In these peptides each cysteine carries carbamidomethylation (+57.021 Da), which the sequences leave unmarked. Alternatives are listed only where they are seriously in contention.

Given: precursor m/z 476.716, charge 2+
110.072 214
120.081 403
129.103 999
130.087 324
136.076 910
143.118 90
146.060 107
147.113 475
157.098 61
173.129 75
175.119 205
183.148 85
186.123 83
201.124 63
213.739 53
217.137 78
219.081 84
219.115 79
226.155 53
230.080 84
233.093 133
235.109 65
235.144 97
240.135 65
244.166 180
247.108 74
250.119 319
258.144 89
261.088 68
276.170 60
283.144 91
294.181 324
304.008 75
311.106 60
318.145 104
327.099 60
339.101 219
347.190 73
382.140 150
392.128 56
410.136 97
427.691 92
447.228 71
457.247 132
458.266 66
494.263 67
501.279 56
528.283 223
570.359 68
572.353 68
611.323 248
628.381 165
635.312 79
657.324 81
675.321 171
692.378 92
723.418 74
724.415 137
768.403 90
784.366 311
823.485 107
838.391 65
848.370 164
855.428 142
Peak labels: 147.113 (y1 +K); 294.181 (y2 +F); 457.247 (y3 +Y); 528.283 (y4 +A); 675.321 (y5 +M[Oxidation]); 838.391 (y6 +Y); 129.103 (y1-H2O); 130.087 (y1-NH3); 276.170 (y2-H2O); 611.323 (y5-CH4SO); 261.088 (b2-NH3); 250.119 (a2); 120.081 (F immonium); 136.076 (Y immonium)
Leading candidate: NYM[Oxidation]AYFK 0.99
Chemical formula: C45H61N9O12S | Calculated mass: 951.4160 Da | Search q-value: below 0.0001 | Organism: Helicobacter cinaedi | Neutral mass: 951.417 Da | Order not fixed by the main ion series: none

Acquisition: Species: Helicobacter cinaedi CCUG 18818 = ATCC BAA-847. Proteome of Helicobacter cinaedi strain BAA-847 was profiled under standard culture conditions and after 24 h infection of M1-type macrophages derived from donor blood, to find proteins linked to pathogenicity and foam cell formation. Experimental condition: strain: ATCC BAA-847. The sample was digested using trypsin. The instrument was Q Exactive HF.